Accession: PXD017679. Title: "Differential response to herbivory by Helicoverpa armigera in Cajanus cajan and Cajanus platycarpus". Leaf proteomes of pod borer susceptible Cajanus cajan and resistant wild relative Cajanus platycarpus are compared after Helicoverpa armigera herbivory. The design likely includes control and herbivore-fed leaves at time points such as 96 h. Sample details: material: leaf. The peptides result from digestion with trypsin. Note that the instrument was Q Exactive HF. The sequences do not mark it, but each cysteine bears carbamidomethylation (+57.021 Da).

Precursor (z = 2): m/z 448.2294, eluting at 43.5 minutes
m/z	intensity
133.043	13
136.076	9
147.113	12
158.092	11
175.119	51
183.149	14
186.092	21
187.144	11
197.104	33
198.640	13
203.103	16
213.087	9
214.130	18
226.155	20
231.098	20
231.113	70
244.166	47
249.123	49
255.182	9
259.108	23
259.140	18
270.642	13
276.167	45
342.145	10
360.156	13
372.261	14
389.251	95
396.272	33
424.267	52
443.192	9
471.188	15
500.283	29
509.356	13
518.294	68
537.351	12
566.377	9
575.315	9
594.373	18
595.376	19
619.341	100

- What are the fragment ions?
  175.119 = y1, 276.167 = y2, 389.251 = y3, 518.294 = y4, 619.341 = y5, 158.092 = y1-NH3, 259.140 = y2-NH3, 500.283 = y4-H2O, 259.108 = b2-H2O, 360.156 = b3-H2O, 249.123 = a2, 203.103 = int(TE-CO), 213.087 = int(TE-H2O), 231.098 = int(TE)

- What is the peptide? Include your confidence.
  EFTELTR (high, 99%)

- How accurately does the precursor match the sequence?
  The calculated m/z equals 448.2296; accordingly, the error equals -0.5 ppm.

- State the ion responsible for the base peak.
  At m/z 619.341 the ion is y5, which denotes the last 5 residues (TELTR), charge 1+.

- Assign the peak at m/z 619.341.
  The peak at m/z 619.341 comes from y5, that is, the last 5 residues (TELTR), charge 1+.